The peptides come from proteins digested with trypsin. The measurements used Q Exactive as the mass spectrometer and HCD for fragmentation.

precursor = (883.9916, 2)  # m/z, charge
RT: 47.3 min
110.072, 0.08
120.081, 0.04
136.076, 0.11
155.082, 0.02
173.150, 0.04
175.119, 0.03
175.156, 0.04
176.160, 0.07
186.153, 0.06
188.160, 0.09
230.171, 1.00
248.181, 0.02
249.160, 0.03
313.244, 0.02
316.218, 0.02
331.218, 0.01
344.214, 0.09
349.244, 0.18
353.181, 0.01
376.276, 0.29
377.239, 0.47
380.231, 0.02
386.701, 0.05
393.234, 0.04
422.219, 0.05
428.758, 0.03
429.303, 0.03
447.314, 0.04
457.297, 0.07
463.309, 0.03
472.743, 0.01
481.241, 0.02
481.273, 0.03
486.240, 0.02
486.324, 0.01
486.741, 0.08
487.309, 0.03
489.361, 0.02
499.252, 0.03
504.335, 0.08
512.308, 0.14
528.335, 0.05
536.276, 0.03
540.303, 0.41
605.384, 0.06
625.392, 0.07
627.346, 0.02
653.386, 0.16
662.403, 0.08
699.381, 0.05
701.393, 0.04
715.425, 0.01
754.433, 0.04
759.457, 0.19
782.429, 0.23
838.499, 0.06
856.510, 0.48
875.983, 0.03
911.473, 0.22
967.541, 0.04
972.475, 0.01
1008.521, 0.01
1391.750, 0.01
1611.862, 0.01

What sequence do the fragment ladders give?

Neutral mass 1765.969 Da (precursor m/z 883.9916, 2+).

From the C-terminus, the y series, with water plus one proton (19.018) as its origin:
y1 376.276: +357.258 = K(+229.16)
y2 504.335: +128.059 = Q
y3 605.384: +101.049 = T
y4 662.403: +57.019 = G
y5 759.457: +97.054 = P
y6 856.510: +97.053 = P
The gap from the last y ion to the whole peptide (MH+) is 910.47, which corresponds to an unread stretch

b series | from N-terminus | start H+ (1.007):
b1 377.239: +376.232 = F with the terminal +229.16
b2 540.303: +163.064 = Y
b3 653.386: +113.083 = L/I
b4 782.429: +129.043 = E
b5 911.473: +129.044 = E
b6 1008.521: +97.048 = P

The peptide that matches is (+229.16)-FYIEEPPGTQK(+229.16), with a calculated mass of 1765.966 Da. Telling L from I takes more than these masses.

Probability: 99%
Peak identities:
| m/z | ion |
|---|---|
| 120.081 | F immonium |
| 136.076 | Y immonium |
| 155.082 | internal-PG |
| 230.171 | intact tag |
| 349.244 | a1 |
| 353.181 | internal-PPGT |
| 376.276 | y1 |
| 377.239 | b1 |
| 380.231 | y5^2+ |
| 428.758 | y6^2+ |
| 481.241 | internal-PPGTQ |
| 486.324 | y2-H2O |
| 487.309 | y2-NH3 |
| 504.335 | y2 |
| 512.308 | a2 |
| 540.303 | b2 |
| 605.384 | y3 |
| 625.392 | a3 |
| 653.386 | b3 |
| 662.403 | y4 |
| 754.433 | a4 |
| 759.457 | y5 |
| 782.429 | b4 |
| 838.499 | y6-H2O |
| 856.510 | y6 |
| 911.473 | b5 |
| 967.541 | y7-H2O |
| 1008.521 | b6 |